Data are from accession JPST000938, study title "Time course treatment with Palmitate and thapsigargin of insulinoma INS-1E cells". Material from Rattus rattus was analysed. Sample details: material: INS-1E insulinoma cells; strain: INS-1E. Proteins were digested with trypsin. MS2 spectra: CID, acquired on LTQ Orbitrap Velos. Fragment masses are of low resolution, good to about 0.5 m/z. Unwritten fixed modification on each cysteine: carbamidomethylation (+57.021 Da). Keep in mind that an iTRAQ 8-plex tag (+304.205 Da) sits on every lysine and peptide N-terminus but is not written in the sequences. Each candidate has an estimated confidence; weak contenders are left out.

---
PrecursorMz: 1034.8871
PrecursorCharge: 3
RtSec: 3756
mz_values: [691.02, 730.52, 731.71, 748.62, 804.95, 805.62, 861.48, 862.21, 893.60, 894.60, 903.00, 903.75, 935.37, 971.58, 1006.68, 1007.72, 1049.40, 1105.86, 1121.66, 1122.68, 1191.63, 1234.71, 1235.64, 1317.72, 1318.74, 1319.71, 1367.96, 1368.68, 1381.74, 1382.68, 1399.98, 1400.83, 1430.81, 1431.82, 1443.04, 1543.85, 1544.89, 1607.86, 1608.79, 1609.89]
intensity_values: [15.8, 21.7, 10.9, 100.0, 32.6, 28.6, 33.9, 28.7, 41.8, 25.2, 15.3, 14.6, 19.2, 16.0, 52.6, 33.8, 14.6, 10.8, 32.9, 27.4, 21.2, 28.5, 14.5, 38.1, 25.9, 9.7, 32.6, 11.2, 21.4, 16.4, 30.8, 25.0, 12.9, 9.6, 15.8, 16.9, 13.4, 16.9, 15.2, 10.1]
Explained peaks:
| m/z | ion |
|---|---|
| 730.52 | y6+ |
| 893.60 | y7+ +Y |
| 1006.68 | y8+ +I |
| 1121.66 | y9+ +D |
| 1234.71 | y10+ +L |
| 1381.74 | y11+ +M(+15.99) |
| 1607.86 | y13+ +LI |
| 691.02 | b9++ |
| 861.48 | b12++ +DLI |
| 935.37 | b13++ +M(+15.99) |
| 1049.40 | b15++ +LD |
| 1105.86 | b16++ +I |
| 731.71 | y6+ isotope |
| 894.60 | y7+ isotope |
| 1007.72 | y8+ isotope |
| 1122.68 | y9+ isotope |
| 1235.64 | y10+ isotope |
| 1382.68 | y11+ isotope |
| 1608.79 | y13+ isotope |
Putative IDs:
  SQGKGAGGEDLIM(+15.99)LDIYAIEELR	good
Molecular formula: C121[13C]14H224N34[15N]2O44S
Calculated mass: 3101.6528 Da
Error: -4.3 ppm
Share of listed intensity explained: 47%
Backbone bonds with an ion: 8 of 22
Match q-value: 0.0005
Neutral mass: 3101.639 Da
Residues whose order the peaks leave open: S1-E9, A18-R23